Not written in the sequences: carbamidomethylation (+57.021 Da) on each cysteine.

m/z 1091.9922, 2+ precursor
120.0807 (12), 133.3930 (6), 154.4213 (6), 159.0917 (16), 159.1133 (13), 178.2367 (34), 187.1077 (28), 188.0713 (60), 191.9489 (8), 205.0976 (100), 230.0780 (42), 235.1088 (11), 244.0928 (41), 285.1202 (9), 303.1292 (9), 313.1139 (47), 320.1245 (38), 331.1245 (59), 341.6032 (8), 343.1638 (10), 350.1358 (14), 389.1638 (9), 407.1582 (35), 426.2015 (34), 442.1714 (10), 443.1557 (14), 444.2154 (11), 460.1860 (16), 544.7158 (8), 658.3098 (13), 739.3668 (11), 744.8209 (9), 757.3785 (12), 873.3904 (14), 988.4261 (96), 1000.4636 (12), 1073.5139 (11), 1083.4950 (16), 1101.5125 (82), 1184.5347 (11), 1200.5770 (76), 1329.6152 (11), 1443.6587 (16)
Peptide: DNTIEDKGDIVQDFSVSDW
Assignment confidence: 99%
Alternative assignments: none
PTMs: none; Formula: C94H139N23O37; Cleavages seen: 11 of 18; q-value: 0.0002; Protein match: Nucleolar complex protein 2 homolog (LOC113493303, A0A7E5VFF9); Location: 675-693; Protein's organism: Trichoplusia ni; Observed mass: 2181.970 Da
Peak annotations: 205.10 is y1+, 988.43 is b9+, 1101.51 is b10+, 1200.58 is b11+, 331.12 is b3+, 313.11 is b3-H2O+, 230.08 is b2+, 244.09 is internal-QD, 320.12 is y2+, 407.16 is y3+, 426.20 is b4-H2O+, 187.11 is internal-SV, 1083.50 is p-NH3++, 159.09 is immonium W, 1443.66 is b13+, 350.14 is internal-DFS, 873.39 is b8+, 159.11 is internal-SV-CO, 120.08 is immonium F, 1073.51 is a10+, 235.11 is internal-FS, 444.22 is b4+, 343.16 is internal-VQD, 303.13 is a3+

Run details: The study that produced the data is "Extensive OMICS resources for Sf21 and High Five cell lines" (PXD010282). Organisms in this study: Spodoptera frugiperda and Trichoplusia ni. Experimental condition: strain: High Five; material: cells; extract: tryptic peptides, high pH reversed-phase prefractionated; method: MaxQuant Andromeda peak list, HCD FTMS. Protease used: trypsin. Note that fragments of known charge are reported as if singly charged.